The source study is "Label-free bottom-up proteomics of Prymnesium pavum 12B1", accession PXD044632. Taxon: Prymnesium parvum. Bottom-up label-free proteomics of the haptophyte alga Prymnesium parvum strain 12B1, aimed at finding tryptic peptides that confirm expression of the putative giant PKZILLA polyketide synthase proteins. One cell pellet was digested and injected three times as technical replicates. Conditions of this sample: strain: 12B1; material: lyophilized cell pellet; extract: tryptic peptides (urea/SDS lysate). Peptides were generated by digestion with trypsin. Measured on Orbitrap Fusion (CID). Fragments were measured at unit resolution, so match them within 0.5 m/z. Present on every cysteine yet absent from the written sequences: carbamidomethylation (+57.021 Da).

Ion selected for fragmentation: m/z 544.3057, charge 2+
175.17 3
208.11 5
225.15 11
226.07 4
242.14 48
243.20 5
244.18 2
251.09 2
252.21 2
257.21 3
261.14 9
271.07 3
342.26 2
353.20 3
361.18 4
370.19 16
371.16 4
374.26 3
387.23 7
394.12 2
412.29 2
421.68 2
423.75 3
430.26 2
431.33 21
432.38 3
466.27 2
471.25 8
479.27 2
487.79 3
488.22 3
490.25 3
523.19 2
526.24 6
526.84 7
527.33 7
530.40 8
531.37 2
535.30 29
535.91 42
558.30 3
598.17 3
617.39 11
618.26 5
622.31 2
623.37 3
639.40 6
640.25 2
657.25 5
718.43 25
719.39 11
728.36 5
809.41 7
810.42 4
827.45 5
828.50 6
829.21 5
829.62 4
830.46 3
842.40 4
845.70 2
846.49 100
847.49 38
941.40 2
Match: LQQTSVGLNK
Confidence: 0.99
Other contenders: -
Modifications: none | Chemical formula: C46H82N14O16 | Monoisotopic mass: 1086.6033 Da | Error: -5.9 ppm | Intensity explained: 72% | Source protein: L-type lectin-like domain-containing protein (AB1Y20_006791, A0AB34J1P1) | Residues: 237-246 | Taxon: Prymnesium parvum | Order not fixed by the main ion series: none
Identified fragments:
175.17 3 unassigned
208.11 5 unassigned
225.15 11 b2-NH3
226.07 4 unassigned
242.14 48 b2
243.20 5 unassigned
244.18 2 unassigned
251.09 2 unassigned
252.21 2 unassigned
257.21 3 unassigned
261.14 9 y2
271.07 3 unassigned
342.26 2 a3
353.20 3 b3-NH3
361.18 4 unassigned
370.19 16 b3
371.16 4 b3 13C
374.26 3 y3
387.23 7 unassigned
394.12 2 unassigned
412.29 2 unassigned
421.68 2 unassigned
423.75 3 y8++
430.26 2 unassigned
431.33 21 y4
432.38 3 y4 13C
466.27 2 unassigned
471.25 8 b4
479.27 2 unassigned
487.79 3 y9++
488.22 3 unassigned
490.25 3 unassigned
523.19 2 unassigned
526.24 6 unassigned
526.84 7 unassigned
527.33 7 unassigned
530.40 8 y5
531.37 2 y5 13C
535.30 29 precursor-H2O++
535.91 42 unassigned
558.30 3 b5
598.17 3 unassigned
617.39 11 y6
618.26 5 y6 13C
622.31 2 unassigned
623.37 3 unassigned
639.40 6 b6-H2O
640.25 2 unassigned
657.25 5 b6
718.43 25 y7
719.39 11 y7 13C
728.36 5 unassigned
809.41 7 b8-H2O
810.42 4 unassigned
827.45 5 b8
828.50 6 y8-H2O
829.21 5 unassigned
829.62 4 unassigned
830.46 3 unassigned
842.40 4 unassigned
845.70 2 unassigned
846.49 100 y8
847.49 38 y8 13C
941.40 2 b9